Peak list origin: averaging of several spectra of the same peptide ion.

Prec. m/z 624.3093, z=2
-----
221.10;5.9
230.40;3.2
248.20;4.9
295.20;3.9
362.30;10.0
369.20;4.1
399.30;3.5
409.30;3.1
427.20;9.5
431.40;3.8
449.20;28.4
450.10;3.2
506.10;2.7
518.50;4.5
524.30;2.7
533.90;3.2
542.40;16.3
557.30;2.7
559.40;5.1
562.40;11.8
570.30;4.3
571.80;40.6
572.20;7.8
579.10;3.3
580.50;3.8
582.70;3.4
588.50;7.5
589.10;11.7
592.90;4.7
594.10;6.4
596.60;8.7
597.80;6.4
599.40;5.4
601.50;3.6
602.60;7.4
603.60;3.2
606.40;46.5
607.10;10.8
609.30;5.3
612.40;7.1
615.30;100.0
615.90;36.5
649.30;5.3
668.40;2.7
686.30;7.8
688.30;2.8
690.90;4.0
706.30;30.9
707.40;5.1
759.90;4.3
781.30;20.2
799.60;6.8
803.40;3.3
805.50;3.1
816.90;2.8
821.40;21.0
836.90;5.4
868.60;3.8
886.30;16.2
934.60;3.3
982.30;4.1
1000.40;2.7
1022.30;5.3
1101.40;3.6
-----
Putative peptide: Q[Gln->pyro-Glu]TTLDGSISNTK (confidence 99%)
Matched intensity: 51%
Bond coverage: 9 of 11
Species: Schizosaccharomyces pombe
Identified fragments: 248.20 (y2), 362.30 (y3), 399.30 (a4), 409.30 (b4-H2O), 427.20 (b4), 449.20 (y4), 450.10 (y4 M+1), 524.30 (b5-H2O), 542.40 (b5), 562.40 (y5), 599.40 (b6), 615.30 (parent-H2O^2+), 649.30 (y6), 668.40 (b7-H2O), 686.30 (b7), 688.30 (y7-H2O), 706.30 (y7), 707.40 (y7 M+1), 781.30 (b8-H2O), 803.40 (y8-H2O), 821.40 (y8), 886.30 (b9), 934.60 (y9), 1000.40 (b10), 1101.40 (b11)

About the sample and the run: organism=Schizosaccharomyces pombe. Peptides were fragmented with CID. Expect fragment mass errors of up to 0.5 m/z.